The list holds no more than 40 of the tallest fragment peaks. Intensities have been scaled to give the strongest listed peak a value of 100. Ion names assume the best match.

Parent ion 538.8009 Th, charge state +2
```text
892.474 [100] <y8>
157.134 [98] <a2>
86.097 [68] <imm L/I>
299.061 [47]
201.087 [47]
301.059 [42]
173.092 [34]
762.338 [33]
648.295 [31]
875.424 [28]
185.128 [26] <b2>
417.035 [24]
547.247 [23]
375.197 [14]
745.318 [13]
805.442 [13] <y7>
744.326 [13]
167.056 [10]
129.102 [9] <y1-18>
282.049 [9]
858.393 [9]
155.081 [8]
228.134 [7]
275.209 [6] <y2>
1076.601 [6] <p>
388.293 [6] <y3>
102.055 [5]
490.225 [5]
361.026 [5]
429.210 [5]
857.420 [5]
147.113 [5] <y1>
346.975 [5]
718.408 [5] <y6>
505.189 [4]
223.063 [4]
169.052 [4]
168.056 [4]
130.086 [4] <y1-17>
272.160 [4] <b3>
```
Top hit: AISSNTDLKK (0.99)
Mods: none; Elemental formula: C45H81N13O17; Intensity explained: 45%; Cleavages seen: 6 of 9; Organism: Flavobacterium johnsoniae; Neutral mass: 1075.587 Da; Stretches of unproven order: A1-I2, N5-D7

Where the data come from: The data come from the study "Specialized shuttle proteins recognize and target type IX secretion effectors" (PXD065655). Sample organism: Flavobacterium johnsoniae. Experimental condition: strain: CJ1827 (streptomycin-resistant derivative of ATCC 17061); material: cell lysate; medium: Casitone Yeast Extract (CYE); extract: anti-GFP co-immunoprecipitation after DSSO cross-linking. Digestion protease: trypsin. Analysis was carried out on Q Exactive Plus. Multiply charged fragments may be listed at their singly charged m/z, since the data were charge-deconvoluted.